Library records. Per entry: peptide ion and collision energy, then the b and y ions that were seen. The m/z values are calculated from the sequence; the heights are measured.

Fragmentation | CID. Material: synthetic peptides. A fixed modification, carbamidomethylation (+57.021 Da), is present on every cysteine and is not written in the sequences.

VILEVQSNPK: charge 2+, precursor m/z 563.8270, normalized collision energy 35
213.16 28 b2
244.17 13 y2
287.15 1 y5²⁺
326.24 11 b3
336.69 1 y6²⁺
358.21 18 y3
401.21 1 y7²⁺
445.24 21 y4
455.29 18 b4
457.75 59 y8²⁺
514.29 6 y9²⁺
554.35 16 b5
573.30 26 y5
672.37 35 y6
682.41 11 b6
769.45 11 b7
801.41 39 y7
883.49 10 b8
914.49 100 y8
980.54 1 b9
1027.58 1 y9

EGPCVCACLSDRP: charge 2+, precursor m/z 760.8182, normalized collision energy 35
272.17 10 y2
387.20 12 y3
444.15 5 b4
474.23 42 y4
539.24 1 y9²⁺
543.22 14 b5
587.31 23 y5
619.26 4 y10²⁺
667.79 53 y11²⁺
696.30 24 y12²⁺
703.25 45 b6
703.29 45 b12²⁺
747.35 23 y6
774.29 2 b7
818.38 34 y7
934.32 6 b8
978.41 100 y8
1047.41 10 b9
1077.48 16 y9
1134.44 3 b10
1237.51 4 y10
1249.46 12 b11
1405.57 1 b12

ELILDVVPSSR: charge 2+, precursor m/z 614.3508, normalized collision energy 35
175.12 1 y1
243.13 9 b2
262.15 1 y2
349.18 2 y3
356.22 13 b3
380.20 1 y7²⁺
436.75 1 y8²⁺
446.24 100 y4
469.30 7 b4
493.29 6 y9²⁺
545.30 45 y5
549.83 1 y10²⁺
584.33 7 b5
644.37 20 y6
683.40 19 b6
759.40 38 y7
782.47 37 b7
872.48 34 y8
879.52 1 b8
966.55 1 b9
985.57 9 y9
1053.58 1 b10
1098.65 1 y10

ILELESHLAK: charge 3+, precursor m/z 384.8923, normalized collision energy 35
109.58 1 y2²⁺
147.11 2 y1
166.12 1 y3²⁺
218.15 1 y2
227.18 27 b2
234.65 1 y4²⁺
278.17 7 y5²⁺
331.23 1 y3
342.69 2 y6²⁺
356.22 3 b3
399.23 10 y7²⁺
411.72 1 b7²⁺
463.75 100 y8²⁺
468.26 1 b8²⁺
468.29 1 y4
469.30 1 b4
503.78 1 b9²⁺
520.29 85 y9²⁺
555.32 4 y5
598.34 1 b5
684.37 5 y6
685.38 1 b6
797.45 2 y7
822.44 1 b7
926.49 1 y8
935.52 1 b8